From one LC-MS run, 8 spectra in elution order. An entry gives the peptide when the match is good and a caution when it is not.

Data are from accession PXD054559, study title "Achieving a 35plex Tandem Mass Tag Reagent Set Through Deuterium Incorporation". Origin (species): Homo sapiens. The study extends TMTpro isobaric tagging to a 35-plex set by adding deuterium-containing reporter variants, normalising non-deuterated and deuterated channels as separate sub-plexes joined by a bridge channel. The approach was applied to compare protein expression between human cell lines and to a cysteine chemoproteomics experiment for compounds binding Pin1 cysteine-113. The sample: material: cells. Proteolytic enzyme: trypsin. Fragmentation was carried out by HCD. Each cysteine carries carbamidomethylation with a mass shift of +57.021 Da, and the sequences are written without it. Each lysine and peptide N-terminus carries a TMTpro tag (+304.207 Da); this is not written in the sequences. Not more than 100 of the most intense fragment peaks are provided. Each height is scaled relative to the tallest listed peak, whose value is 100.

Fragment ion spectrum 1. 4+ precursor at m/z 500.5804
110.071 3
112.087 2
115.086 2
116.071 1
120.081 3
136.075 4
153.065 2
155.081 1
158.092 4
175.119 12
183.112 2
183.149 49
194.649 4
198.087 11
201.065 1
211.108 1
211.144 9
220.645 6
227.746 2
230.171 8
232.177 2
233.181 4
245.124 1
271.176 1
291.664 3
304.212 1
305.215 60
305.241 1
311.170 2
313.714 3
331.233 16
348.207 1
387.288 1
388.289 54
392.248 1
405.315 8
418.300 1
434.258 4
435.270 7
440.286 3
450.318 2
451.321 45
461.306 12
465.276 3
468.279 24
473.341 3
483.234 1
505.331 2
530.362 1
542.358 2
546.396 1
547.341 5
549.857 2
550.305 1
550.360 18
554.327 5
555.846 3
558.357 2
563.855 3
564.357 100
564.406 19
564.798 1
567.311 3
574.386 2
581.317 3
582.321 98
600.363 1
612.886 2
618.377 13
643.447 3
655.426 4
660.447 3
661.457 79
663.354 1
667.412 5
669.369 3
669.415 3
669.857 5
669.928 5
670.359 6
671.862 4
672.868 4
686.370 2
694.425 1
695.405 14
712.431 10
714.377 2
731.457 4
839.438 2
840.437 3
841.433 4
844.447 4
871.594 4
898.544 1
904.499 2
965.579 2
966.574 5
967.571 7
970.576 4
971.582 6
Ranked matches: {"YNLKPIPLK selected as M+1": "99%"}
Modified residues: only the fixed ones
Bonds covered: 8 of 8
Matched peaks: 136.075 [Y immonium], 183.149 [internal PI-CO], 211.144 [internal PI], 305.215 [tag ion], 331.233 [y3²⁺], 440.286 [a1], 451.321 [y1], 468.279 [b1], 530.362 [internal KP], 546.396 [y2-H2O], 554.327 [a2], 555.846 [b4-NH3²⁺], 564.357 [b4²⁺], 564.406 [y2], 582.321 [b2], 612.886 [b5²⁺], 643.447 [y3-H2O], 661.457 [y3], 667.412 [a3], 695.405 [b3], 871.594 [y5]

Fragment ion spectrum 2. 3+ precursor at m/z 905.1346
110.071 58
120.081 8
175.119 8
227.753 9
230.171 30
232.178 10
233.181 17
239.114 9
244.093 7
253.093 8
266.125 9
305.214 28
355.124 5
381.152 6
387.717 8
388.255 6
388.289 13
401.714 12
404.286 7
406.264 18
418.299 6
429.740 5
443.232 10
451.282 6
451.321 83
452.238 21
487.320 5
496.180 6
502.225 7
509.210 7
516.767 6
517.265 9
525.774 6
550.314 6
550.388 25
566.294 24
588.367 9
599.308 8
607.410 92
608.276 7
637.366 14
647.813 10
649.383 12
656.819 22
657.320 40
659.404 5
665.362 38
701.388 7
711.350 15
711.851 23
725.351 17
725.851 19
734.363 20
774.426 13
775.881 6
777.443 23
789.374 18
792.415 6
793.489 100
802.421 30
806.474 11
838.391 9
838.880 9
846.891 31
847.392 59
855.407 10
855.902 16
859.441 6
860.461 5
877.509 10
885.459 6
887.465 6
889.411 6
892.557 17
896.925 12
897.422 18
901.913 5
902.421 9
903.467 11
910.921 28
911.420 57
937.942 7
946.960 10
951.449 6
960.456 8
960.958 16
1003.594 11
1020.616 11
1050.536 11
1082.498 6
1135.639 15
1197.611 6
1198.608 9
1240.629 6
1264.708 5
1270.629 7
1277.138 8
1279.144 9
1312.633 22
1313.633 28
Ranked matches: {"TCVHTFFDHQDQVWGVK selected as M+1": "99%"}
Modified residues: only the fixed ones
Bonds covered: 16 of 16
Matched peaks: 110.071 [H immonium], 120.081 [F immonium], 239.114 [internal HT], 244.093 [internal QD], 253.093 [internal DH], 266.125 [internal HQ], 305.214 [tag ion], 381.152 [internal DHQ], 401.714 [b4²⁺], 406.264 [b1], 443.232 [b5-H2O²⁺], 451.321 [y1], 452.238 [b5²⁺], 496.180 [internal DHQD], 509.210 [internal HQDQ], 516.767 [b6-H2O²⁺], 517.265 [b6-H2O²⁺ M+1], 525.774 [b6²⁺], 550.388 [y2], 566.294 [b2], 599.308 [b7²⁺], 607.410 [y3], 637.366 [a3], 647.813 [b8-H2O²⁺], 656.819 [b8²⁺], 657.320 [b8²⁺ M+1], 665.362 [b3], 725.351 [b9²⁺], 725.851 [b9²⁺ M+1], 774.426 [a4], 789.374 [b10²⁺], 793.489 [y4], 802.421 [b4], 846.891 [b11²⁺], 847.392 [b11²⁺ M+1], 885.459 [b5-H2O], 892.557 [y5], 901.913 [b12-H2O²⁺], 902.421 [b12-H2O²⁺ M+1], 903.467 [b5], 910.921 [b12²⁺], 911.420 [b12²⁺ M+1], 951.449 [b13-H2O²⁺], 960.456 [b13²⁺], 960.958 [b13²⁺ M+1], 1003.594 [y6-NH3], 1020.616 [y6], 1050.536 [b6], 1135.639 [y7], 1197.611 [b7], 1198.608 [b7 M+1], 1312.633 [b8], 1313.633 [b8 M+1]

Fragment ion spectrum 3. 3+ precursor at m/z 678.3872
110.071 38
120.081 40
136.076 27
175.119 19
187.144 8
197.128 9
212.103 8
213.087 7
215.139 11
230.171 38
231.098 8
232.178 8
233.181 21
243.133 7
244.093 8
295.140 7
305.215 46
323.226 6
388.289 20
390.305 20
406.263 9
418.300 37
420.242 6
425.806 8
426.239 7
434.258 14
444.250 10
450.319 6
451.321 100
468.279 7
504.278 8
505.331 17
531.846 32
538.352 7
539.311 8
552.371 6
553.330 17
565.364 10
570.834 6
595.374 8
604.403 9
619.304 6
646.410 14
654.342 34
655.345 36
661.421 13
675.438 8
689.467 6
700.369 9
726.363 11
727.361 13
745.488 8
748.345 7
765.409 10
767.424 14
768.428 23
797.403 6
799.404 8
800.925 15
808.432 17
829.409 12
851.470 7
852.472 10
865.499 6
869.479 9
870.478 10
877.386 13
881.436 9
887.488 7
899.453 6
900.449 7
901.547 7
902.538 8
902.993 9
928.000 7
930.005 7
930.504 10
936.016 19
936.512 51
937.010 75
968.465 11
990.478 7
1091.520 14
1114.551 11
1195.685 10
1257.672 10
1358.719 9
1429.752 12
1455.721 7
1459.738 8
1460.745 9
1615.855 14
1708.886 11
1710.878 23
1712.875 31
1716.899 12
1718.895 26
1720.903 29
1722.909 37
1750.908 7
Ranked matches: {"ISVATGALEAAQGSK with a sodium ion in place of a proton (+21.982 Da); the site is not settled": "90%"}
Matched peaks: 305.215 [tag ion], 390.305 [a1], 418.300 [b1], 451.321 [y1], 505.331 [b2], 538.352 [y2], 595.374 [y3], 604.403 [b3], 675.438 [b4], 808.432 [y14²⁺], 865.499 [y6], 1257.672 [y10], 1358.719 [y11], 1429.752 [y12], 1615.855 [y14]

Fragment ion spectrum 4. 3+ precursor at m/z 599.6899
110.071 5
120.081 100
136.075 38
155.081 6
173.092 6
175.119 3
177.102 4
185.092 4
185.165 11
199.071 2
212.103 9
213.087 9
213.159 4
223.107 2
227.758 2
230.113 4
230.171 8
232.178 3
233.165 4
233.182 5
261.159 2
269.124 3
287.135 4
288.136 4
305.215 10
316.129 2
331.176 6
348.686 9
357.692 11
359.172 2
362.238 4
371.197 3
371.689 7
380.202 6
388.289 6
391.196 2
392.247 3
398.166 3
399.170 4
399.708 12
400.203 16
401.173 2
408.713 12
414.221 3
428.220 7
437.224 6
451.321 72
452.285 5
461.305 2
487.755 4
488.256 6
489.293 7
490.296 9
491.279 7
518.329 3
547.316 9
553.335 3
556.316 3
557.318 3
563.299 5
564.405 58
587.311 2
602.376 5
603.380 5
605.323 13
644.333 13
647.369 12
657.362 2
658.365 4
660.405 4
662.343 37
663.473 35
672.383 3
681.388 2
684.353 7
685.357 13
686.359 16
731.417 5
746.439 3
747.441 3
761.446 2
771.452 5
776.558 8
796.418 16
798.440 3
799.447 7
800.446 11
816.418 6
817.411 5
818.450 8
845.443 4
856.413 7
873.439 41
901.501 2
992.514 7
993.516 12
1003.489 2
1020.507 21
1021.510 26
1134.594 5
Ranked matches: {"GENGPGGFIVLK selected as M+1": "99%"}
Modified residues: only the fixed ones
Bonds covered: 10 of 11
Matched peaks: 120.081 [F immonium], 155.081 [internal GP], 185.165 [internal IV-CO], 212.103 [internal GPG], 213.159 [internal IV], 233.165 [internal FI-CO], 261.159 [internal FI], 269.124 [internal NGP], 305.215 [tag ion], 359.172 [internal PGGF], 362.238 [b1], 398.166 [internal ENGP], 451.321 [y1], 491.279 [b2], 564.405 [y2], 587.311 [b3-H2O], 605.323 [b3], 644.333 [b4-H2O], 662.343 [b4], 663.473 [y3], 776.558 [y4], 816.418 [b6], 845.443 [a7], 856.413 [b7-NH3], 873.439 [b7], 992.514 [a8], 993.516 [a8 M+1], 1003.489 [b8-NH3], 1020.507 [b8], 1021.510 [b8 M+1]

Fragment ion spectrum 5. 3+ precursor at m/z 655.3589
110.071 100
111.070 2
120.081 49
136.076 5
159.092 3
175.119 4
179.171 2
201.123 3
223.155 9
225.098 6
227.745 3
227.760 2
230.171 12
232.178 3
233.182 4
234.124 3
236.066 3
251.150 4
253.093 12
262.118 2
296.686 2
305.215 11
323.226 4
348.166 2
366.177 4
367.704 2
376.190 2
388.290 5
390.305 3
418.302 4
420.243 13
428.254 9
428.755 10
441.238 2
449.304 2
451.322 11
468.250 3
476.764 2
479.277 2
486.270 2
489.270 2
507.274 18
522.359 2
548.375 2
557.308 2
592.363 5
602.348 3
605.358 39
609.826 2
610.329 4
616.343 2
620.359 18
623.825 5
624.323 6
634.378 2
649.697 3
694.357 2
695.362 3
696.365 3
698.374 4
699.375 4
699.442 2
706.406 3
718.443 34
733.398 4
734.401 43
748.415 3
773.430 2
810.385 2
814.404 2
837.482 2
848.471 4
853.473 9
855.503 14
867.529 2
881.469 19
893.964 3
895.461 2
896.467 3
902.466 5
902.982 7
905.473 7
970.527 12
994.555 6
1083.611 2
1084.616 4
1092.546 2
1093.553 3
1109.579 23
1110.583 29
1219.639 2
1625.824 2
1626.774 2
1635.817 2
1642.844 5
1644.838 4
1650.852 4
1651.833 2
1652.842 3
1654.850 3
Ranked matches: {"DSINFLDHIN(-17.03)GK": "40%"}
Matched peaks: 110.071 [H immonium], 120.081 [F immonium], 201.123 [internal SI], 223.155 [internal HI-CO], 225.098 [internal DH-CO], 234.124 [internal NF-CO], 251.150 [internal HI], 253.093 [internal DH], 262.118 [internal NF], 305.215 [tag ion], 348.166 [internal HIN(-17.03)], 366.177 [internal LDH], 376.190 [internal FLD], 420.243 [b1], 428.254 [y5²⁺], 428.755 [y5²⁺ M+1], 451.322 [y1], 476.764 [y6-H2O²⁺], 479.277 [a2], 507.274 [b2], 592.363 [a3], 602.348 [b3-H2O], 605.358 [y3], 620.359 [b3], 623.825 [b8²⁺], 624.323 [b8²⁺ M+1], 706.406 [a4], 718.443 [y4], 734.401 [b4], 853.473 [a5], 855.503 [y5], 881.469 [b5], 970.527 [y6], 994.555 [b6], 1083.611 [y7], 1092.546 [b7-NH3], 1093.553 [b7-NH3 M+1], 1109.579 [b7], 1110.583 [b7 M+1]

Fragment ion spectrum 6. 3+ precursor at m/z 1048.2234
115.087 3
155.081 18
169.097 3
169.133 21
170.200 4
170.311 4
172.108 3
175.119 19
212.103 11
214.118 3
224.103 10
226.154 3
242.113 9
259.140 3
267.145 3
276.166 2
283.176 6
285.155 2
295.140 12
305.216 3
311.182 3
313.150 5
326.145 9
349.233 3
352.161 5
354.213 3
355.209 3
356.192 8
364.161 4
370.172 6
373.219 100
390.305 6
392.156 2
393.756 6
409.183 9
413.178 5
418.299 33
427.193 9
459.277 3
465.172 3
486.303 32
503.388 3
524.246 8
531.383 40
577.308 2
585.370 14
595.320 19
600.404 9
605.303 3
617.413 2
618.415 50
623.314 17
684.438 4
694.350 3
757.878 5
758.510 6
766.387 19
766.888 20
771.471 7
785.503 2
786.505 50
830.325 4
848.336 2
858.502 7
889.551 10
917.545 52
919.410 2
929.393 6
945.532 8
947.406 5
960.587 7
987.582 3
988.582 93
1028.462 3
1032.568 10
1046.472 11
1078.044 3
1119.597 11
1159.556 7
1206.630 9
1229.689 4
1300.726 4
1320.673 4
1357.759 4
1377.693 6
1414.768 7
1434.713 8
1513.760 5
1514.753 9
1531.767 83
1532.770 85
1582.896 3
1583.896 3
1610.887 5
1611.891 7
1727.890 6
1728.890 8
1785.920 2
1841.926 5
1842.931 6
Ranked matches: {"LISPAMAPGSAGGPVPGGNSSSSSSVVIPTR selected as M+1": "99%"}
Modified residues: only the fixed ones
Bonds covered: 25 of 30
Matched peaks: 155.081 [internal PG], 169.097 [internal PA], 175.119 [y1], 212.103 [internal GGP], 224.103 [internal PGS-H2O], 242.113 [internal PGS], 259.140 [y2-NH3], 276.166 [y2], 305.216 [tag ion], 313.150 [internal APGS], 326.145 [internal PGGN], 355.209 [y3-H2O], 356.192 [y3-NH3], 370.172 [internal PGSAG], 373.219 [y3], 390.305 [a1], 413.178 [internal PGGNS], 418.299 [b1], 427.193 [internal PGSAGG], 486.303 [y4], 503.388 [a2], 531.383 [b2], 585.370 [y5], 600.404 [b3-H2O], 618.415 [b3], 684.438 [y6], 757.878 [y16-NH3²⁺], 758.510 [a5], 766.387 [y16²⁺], 766.888 [y16²⁺ M+1], 771.471 [y7], 786.505 [b5], 858.502 [y8], 889.551 [a6], 917.545 [b6], 945.532 [y9], 960.587 [a7], 988.582 [b7], 1032.568 [y10], 1119.597 [y11], 1206.630 [y12], 1229.689 [b10], 1300.726 [b11], 1320.673 [y13], 1377.693 [y14], 1414.768 [b13], 1434.713 [y15], 1513.760 [y16-H2O], 1514.753 [y16-NH3], 1531.767 [y16], 1532.770 [y16 M+1], 1582.896 [a15], 1583.896 [a15 M+1], 1610.887 [b15], 1611.891 [b15 M+1], 1727.890 [y18], 1728.890 [y18 M+1], 1841.926 [y20], 1842.931 [y20 M+1]

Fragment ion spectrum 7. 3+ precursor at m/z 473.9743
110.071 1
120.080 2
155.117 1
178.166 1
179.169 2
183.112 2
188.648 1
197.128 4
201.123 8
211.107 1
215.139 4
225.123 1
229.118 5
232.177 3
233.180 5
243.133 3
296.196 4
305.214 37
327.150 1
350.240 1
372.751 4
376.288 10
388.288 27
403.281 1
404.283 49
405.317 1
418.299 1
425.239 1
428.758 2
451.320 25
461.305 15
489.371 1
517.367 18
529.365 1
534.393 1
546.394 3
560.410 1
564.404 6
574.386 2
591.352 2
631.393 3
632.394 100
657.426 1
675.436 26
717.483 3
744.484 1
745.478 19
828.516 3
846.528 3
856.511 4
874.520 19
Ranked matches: {"VLDLE(-18.01)LK": "90%"}
Modified residues: dehydration on E5
Error: +1.2 ppm
Bonds covered: 6 of 6
Matched peaks: 197.128 [internal LE(-18.01)-CO], 201.123 [internal LD-CO], 225.123 [internal LE(-18.01)], 229.118 [internal LD], 305.214 [tag ion], 376.288 [a1], 404.283 [b1], 451.320 [y1], 489.371 [a2], 517.367 [b2], 546.394 [y2-H2O], 564.404 [y2], 632.394 [b3], 657.426 [y3-H2O], 675.436 [y3], 717.483 [a4], 745.478 [b4], 828.516 [a5], 856.511 [b5]

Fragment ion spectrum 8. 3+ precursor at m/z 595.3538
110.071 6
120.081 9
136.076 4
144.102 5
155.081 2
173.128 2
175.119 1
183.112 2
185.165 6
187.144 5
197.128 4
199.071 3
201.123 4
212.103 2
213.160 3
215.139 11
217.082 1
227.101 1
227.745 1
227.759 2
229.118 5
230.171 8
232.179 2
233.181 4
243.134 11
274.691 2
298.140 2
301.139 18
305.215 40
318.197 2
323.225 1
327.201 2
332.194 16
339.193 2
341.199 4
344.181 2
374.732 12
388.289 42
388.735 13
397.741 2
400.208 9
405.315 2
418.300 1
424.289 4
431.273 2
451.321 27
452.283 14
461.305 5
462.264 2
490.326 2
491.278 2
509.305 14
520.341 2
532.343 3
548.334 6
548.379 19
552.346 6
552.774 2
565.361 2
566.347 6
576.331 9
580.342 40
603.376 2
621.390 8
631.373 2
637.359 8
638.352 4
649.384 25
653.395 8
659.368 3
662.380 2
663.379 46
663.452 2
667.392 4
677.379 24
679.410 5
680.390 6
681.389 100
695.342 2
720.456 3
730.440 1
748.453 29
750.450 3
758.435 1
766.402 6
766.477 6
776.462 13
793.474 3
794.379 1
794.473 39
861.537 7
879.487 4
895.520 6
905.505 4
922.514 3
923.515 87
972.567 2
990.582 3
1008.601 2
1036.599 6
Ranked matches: no reliable match